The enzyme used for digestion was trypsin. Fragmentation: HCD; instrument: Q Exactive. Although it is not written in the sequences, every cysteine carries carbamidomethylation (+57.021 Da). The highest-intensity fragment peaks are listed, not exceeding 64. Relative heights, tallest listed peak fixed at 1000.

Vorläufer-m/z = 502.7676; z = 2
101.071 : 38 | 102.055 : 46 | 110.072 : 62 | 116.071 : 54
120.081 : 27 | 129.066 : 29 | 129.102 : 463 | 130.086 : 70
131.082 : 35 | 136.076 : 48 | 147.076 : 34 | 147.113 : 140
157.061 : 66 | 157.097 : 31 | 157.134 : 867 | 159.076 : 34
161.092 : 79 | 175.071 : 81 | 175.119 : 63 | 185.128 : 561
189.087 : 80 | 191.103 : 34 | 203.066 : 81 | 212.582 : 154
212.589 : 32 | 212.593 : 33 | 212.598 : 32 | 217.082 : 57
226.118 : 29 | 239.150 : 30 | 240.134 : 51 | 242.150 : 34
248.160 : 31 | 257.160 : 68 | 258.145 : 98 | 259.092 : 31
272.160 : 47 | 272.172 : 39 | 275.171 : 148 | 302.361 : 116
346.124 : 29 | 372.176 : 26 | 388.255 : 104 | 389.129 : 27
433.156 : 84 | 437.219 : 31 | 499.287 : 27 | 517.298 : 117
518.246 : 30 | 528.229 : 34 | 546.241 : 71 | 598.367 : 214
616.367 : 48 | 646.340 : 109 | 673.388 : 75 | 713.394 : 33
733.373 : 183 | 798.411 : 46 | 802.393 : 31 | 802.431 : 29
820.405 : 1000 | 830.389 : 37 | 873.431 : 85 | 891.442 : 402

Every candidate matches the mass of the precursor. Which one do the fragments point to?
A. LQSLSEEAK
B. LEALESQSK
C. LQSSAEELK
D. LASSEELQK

D. Matched ions (b and y): 3 for A, 2 for B, 3 for C and 10 for D.

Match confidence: 0.99
Peak assignments:
y1: 147.113
y2: 275.171
y3: 388.255
y4: 517.298
y5: 646.340
y6: 733.373
y7: 820.405
y8: 891.442
b2: 185.128
b3: 272.160
y1-H2O: 129.102
y1-NH3: 130.086
y2-H2O: 257.160
y2-NH3: 258.145
y4-H2O: 499.287
y7-H2O: 802.393
y8-H2O: 873.431
y8-H2O++: 437.219
a2: 157.134
internal AS-CO: 131.082
internal SS-CO: 147.076
internal SS-H2O: 157.061
internal AS: 159.076
internal SS: 175.071
internal SE-CO: 189.087
internal SE: 217.082
internal LQ: 242.150
internal EE: 259.092
internal SEE: 346.124
internal EEL: 372.176
internal SSEE: 433.156
imm Q: 101.071
imm E: 102.055